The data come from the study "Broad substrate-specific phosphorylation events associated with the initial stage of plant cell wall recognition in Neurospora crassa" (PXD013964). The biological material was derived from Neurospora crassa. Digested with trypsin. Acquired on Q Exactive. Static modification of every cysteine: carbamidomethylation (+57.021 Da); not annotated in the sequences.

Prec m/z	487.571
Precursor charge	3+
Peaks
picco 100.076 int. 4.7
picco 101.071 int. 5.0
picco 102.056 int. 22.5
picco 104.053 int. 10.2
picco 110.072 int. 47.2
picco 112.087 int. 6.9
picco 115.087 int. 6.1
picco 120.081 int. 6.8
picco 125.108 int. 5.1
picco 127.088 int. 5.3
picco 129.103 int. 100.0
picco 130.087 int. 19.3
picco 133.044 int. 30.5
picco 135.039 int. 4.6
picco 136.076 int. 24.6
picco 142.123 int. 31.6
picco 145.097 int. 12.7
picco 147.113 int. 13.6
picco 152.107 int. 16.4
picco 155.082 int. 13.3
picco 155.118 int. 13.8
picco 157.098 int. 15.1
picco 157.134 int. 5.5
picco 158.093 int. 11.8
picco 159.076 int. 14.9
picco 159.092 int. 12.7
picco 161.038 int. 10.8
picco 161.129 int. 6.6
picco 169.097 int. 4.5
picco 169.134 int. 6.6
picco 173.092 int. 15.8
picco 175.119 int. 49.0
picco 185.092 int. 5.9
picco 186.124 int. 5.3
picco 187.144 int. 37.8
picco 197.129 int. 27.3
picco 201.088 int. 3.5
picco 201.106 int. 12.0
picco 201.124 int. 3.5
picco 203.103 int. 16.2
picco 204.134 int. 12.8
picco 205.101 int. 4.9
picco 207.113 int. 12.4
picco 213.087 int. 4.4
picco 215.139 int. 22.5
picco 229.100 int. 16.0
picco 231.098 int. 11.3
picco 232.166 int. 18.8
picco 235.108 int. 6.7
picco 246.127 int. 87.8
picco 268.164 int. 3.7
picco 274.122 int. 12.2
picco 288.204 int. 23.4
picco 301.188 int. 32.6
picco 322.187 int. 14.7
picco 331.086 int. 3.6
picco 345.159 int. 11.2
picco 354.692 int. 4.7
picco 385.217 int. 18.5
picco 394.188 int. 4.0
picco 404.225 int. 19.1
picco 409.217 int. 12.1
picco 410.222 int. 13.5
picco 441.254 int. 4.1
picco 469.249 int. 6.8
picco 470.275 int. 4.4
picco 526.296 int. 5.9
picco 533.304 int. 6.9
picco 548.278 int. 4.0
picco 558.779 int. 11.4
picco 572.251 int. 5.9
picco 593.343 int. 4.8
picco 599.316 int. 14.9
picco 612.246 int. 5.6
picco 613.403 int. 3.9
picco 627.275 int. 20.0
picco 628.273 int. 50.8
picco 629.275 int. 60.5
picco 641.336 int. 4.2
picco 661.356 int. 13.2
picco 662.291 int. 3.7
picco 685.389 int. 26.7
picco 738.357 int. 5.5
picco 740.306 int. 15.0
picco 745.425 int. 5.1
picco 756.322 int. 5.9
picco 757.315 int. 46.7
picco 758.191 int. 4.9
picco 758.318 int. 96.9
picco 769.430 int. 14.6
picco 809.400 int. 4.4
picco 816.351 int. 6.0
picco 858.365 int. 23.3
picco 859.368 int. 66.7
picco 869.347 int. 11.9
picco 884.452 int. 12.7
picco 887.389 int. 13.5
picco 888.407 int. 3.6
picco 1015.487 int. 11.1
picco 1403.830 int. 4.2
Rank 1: CLATMDSRPGAPGK (confidence 99%)
Modifications: only the fixed ones; Intensity explained: 26%; Cleavages seen: 9 of 13; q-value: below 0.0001; Source protein: Vacuolar sorting protein Vps3844 C-terminal domain-containing protein (NCU09878, Q7S236)
Assigned peaks: 147.113 is y1 +K, 204.134 is y2 +G, 301.188 is y3 +P, 526.296 is y6 +PGA, 769.430 is y8 +SR, 385.217 is y8(2+), 884.452 is y9 +D, 1015.487 is y10 +M, 558.779 is y11(2+) +T, 274.122 is b2 +CL, 345.159 is b3 +A, 129.103 is y1-H2O, 130.087 is y1-NH3, 186.124 is y2-H2O, 572.251 is b11-NH3(2+), 133.044 is a1, 246.127 is a2, 104.053 is imm(M), 112.087 is imm(R-NH3)